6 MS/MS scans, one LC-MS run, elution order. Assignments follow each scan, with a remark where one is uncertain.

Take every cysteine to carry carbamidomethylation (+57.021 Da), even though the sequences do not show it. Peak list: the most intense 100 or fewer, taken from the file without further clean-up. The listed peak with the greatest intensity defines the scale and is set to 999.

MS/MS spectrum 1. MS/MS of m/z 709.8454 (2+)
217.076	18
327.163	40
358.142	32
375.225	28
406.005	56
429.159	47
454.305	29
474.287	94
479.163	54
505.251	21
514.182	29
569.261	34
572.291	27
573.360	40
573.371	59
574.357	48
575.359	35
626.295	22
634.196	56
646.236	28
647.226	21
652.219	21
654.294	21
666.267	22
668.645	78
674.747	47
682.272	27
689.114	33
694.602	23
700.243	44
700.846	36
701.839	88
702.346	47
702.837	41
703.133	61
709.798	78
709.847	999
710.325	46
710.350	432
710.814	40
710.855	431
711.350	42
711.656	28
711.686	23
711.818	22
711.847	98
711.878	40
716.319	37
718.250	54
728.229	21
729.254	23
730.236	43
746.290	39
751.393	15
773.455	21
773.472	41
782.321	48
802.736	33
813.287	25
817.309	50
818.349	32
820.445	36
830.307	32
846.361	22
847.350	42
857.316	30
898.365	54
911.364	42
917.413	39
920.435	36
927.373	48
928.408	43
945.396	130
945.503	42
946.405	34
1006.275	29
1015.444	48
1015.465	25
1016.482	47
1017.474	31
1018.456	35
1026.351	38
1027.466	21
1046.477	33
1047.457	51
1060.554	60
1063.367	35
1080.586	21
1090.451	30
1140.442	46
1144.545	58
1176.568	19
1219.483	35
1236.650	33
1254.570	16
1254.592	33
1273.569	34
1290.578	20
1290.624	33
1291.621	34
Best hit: KN[+0.9840]DDGDTVVVVEK
How sure: leaning
Measured neutral mass: 1417.676 Da
Identified fragments: y3 at 375.225; y4 at 474.287; b5-NH3 at 514.182; b11 2+ at 572.291; y5 at 573.360; b6 at 646.236; prec-H2O 2+ at 700.846; y7 at 773.472; a8 at 818.349; b8 at 846.361; b9-NH3 at 928.408; b10-NH3 at 1027.466; y10 at 1060.554; b12-H2O at 1254.592; y12-NH3 at 1273.569; y12 at 1290.624; y12 13C at 1291.621

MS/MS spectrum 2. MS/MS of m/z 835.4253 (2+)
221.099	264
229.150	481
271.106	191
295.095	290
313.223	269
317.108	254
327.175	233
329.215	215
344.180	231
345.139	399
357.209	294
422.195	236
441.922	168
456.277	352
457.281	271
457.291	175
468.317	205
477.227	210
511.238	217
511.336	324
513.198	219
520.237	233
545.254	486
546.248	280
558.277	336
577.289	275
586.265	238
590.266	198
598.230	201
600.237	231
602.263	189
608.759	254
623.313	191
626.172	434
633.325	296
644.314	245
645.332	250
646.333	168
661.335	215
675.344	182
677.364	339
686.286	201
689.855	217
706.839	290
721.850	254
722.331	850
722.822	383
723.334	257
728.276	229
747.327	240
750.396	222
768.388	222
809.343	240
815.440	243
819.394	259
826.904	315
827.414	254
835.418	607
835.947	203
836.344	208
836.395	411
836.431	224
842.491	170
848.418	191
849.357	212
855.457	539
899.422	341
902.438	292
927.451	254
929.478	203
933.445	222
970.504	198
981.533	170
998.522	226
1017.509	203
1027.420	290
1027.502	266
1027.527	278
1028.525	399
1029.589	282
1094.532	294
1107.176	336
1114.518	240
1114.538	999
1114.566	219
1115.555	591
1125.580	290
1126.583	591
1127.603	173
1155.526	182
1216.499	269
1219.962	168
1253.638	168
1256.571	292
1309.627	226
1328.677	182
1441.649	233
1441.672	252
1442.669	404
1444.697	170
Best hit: LLPDHTYSVVSGGDPL
How sure: fairly confident
Measured neutral mass: 1668.836 Da | Peptide ends: one end was not made by the enzyme
Identified fragments: y2 at 229.150; y3 at 344.180; y6 at 545.254; y7 at 644.314; b6 at 677.364; y14 2+ at 722.331; prec-NH3 2+ at 826.904; prec-NH3 2+ 13C at 827.414; prec 2+ at 835.418; b8 at 927.451; y11 at 1094.532; b10 at 1125.580; b14 at 1441.672; b14 13C at 1442.669

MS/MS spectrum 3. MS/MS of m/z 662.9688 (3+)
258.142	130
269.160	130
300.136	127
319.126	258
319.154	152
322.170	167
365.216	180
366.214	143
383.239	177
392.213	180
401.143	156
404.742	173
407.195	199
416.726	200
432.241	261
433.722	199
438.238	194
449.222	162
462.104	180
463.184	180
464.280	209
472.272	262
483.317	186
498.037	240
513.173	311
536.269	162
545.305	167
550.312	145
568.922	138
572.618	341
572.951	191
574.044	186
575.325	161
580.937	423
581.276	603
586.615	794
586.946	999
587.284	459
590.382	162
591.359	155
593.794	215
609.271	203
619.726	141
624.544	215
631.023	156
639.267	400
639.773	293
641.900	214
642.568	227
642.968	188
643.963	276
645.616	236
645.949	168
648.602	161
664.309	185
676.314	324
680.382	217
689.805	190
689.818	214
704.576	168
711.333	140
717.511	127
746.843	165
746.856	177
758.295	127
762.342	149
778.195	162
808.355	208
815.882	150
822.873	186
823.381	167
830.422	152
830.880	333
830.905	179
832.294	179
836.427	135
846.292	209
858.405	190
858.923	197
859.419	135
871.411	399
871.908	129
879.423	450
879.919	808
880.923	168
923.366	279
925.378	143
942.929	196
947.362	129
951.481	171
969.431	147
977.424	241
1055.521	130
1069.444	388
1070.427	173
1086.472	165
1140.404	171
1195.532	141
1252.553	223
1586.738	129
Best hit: DNPK[+43.0058]IVHAFDMEDLGDK
How sure: tentative
Measured neutral mass: 1985.885 Da
Identified fragments: y3 at 319.154; y4 at 432.241; y15 3+ at 586.615; y15 3+ 13C at 586.946; y15 3+ 13C2 at 587.284; y11 2+ at 639.267; y11 2+ 13C at 639.773; y6 at 676.314; b7-NH3 at 830.422; y14 2+ at 830.905; y15 2+ at 879.423; y15 2+ 13C at 879.919; y9 at 1069.444

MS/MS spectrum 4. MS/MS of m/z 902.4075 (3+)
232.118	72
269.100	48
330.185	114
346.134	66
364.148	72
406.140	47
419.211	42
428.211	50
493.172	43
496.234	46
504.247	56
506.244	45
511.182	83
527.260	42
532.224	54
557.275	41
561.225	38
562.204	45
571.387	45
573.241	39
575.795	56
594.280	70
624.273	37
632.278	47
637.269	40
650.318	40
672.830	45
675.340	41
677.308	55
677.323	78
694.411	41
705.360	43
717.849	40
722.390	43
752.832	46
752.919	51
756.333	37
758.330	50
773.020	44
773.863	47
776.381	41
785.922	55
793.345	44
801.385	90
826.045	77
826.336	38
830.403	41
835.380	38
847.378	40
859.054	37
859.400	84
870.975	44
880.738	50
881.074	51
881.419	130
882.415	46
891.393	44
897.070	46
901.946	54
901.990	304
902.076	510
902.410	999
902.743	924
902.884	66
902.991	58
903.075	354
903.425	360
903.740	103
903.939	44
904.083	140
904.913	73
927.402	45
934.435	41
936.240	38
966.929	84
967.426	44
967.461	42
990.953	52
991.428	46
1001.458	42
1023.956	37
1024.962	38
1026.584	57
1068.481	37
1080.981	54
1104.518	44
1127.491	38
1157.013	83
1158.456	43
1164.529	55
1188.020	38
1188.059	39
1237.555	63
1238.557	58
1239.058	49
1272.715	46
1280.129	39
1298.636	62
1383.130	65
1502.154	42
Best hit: MVVSQIDGHMSGQMVEHLMNSVM[+15.9949]K selected as M+1
How sure: doubtful
Other contenders: MVVSQIDGHMSGQ[+0.9840]MVEHLM[+15.9949]NSVMK (doubtful); MVVSQIDGHMSGQ[+0.9840]MVEHLMNSVM[+15.9949]K (doubtful)
Measured neutral mass: 2704.201 Da (M+1 peak)
Identified fragments (first sequence): y4-NH3 2+ at 232.118; b3 at 330.185; b5-H2O at 527.260; y5 at 594.280; b13-NH3 2+ at 677.308; b8 at 830.403; prec 3+ at 902.076; prec 3+ 13C at 902.410; prec 3+ 13C2 at 902.743; prec 3+ 13C3 at 903.075; b9 at 967.461; y18 2+ at 1023.956; y9 at 1104.518; y21 2+ at 1188.020; y22 2+ at 1237.555

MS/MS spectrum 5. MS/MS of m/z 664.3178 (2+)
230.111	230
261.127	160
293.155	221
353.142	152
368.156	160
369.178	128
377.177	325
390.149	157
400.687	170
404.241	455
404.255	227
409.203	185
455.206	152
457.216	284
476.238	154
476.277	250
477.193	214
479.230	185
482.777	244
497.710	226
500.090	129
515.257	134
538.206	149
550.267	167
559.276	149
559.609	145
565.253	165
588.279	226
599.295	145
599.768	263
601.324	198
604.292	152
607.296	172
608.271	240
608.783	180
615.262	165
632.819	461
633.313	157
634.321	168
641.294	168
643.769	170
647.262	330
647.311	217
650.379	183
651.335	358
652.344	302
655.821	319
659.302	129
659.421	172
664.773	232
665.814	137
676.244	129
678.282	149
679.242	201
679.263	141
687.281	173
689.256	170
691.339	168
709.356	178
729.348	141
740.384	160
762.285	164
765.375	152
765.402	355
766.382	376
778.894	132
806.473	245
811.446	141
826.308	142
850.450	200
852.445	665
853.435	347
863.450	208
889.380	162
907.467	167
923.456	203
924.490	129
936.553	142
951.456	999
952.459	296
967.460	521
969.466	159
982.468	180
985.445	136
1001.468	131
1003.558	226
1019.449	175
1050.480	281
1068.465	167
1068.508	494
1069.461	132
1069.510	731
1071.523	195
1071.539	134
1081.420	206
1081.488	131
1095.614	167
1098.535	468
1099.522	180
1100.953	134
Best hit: TEHLGLNWFPN
How sure: fairly confident
Measured neutral mass: 1326.621 Da | Peptide ends: one end was not made by the enzyme
Identified fragments: y2 at 230.111; b3 at 368.156; y3 at 377.177; b8 2+ at 476.238; b6 at 651.335; b6 13C at 652.344; prec-NH3 2+ at 655.821; b7 at 765.402; b8 at 951.456; b8 13C at 952.459; b9-NH3 at 1081.488; b9 at 1098.535

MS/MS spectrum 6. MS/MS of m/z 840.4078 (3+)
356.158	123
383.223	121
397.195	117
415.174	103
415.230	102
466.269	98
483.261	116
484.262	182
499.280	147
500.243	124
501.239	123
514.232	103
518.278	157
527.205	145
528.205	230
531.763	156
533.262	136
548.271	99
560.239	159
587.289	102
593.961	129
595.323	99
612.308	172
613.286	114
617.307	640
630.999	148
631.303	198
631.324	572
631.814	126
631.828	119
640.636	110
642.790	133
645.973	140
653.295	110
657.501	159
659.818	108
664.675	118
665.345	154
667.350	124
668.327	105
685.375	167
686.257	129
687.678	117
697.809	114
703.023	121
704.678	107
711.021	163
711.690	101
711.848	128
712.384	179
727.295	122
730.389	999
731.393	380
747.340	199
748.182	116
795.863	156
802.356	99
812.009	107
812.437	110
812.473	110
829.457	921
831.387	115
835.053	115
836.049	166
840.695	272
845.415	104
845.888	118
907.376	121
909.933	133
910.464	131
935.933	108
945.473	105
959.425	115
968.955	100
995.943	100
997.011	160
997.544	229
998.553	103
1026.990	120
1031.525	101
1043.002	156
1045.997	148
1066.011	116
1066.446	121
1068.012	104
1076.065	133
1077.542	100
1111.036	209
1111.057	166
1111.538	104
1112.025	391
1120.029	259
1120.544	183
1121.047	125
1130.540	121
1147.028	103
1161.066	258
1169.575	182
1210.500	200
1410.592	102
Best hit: IVSTTEVVPALDDLNSHVTCSVY
How sure: fairly confident
Measured neutral mass: 2518.202 Da | Peptide ends: one end was not made by the enzyme
Identified fragments: b4-H2O at 383.223; int. ALDD at 415.174; b5-H2O at 484.262; y4 at 528.205; b6 at 631.324; b7-H2O at 712.384; b7 at 730.389; b7 13C at 731.393; b8 at 829.457; y15 2+ at 845.888; y17-H2O 2+ at 935.933; b10 at 997.544; b10 13C at 998.553; y9 at 1066.446; b20-NH3 2+ at 1068.012; b21-H2O 2+ at 1111.036; b21-H2O 2+ 13C at 1111.538; b21 2+ at 1120.029; b22-NH3 2+ at 1161.066; b22 2+ at 1169.575

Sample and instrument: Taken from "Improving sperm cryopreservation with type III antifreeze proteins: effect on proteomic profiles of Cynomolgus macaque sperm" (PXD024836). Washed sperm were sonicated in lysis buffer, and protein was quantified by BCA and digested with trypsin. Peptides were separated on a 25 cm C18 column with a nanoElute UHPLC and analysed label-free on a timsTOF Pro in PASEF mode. Recorded for this sample: organism: Macaca fascicularis; material: sperm. Cleaved with trypsin. Note that the instrument was timsTOF Pro.